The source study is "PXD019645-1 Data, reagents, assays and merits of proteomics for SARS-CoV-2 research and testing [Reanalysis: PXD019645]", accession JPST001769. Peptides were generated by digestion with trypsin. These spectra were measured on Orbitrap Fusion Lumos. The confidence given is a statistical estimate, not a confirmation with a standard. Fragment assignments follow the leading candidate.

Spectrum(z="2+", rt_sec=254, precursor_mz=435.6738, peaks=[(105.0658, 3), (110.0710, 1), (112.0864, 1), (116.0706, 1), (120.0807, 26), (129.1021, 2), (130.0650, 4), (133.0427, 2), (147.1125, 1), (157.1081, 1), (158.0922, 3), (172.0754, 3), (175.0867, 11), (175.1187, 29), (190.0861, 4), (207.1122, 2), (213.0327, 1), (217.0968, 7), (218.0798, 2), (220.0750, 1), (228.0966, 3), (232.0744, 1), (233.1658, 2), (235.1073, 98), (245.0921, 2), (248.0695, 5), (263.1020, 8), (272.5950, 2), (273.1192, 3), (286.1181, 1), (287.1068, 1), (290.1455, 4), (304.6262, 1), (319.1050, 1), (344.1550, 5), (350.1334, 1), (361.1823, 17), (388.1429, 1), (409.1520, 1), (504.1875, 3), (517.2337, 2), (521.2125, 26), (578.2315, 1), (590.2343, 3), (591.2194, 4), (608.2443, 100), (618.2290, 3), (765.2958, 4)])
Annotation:
imm R-NH3: 112.0864
imm F: 120.0807
imm C(cam): 133.0427
y(1)-H2O: 157.1081
y(1)-NH3: 158.0922
y(1): 175.1187
internal SC[Carbamidomethyl]-CO: 220.0750
internal C[Carbamidomethyl]A: 232.0744
a(2): 235.1073
b(2)-H2O: 245.0921
internal SC[Carbamidomethyl]: 248.0695
b(2): 263.1020
y(2)-NH3: 273.1192
y(2): 290.1455
y(5)^2: 304.6262
internal SC[Carbamidomethyl]A: 319.1050
y(3)-NH3: 344.1550
b(3): 350.1334
y(3): 361.1823
y(4)-NH3: 504.1875
y(4): 521.2125
y(5)-H2O: 590.2343
y(5)-NH3: 591.2194
y(5): 608.2443
Sequence: DFSC[Carbamidomethyl]ADR
Conf.: confident
Calculated monoisotopic mass: 869.3338 Da
Backbone bonds with an ion: 5 of 6
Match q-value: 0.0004
Residues whose order the peaks leave open: D1-F2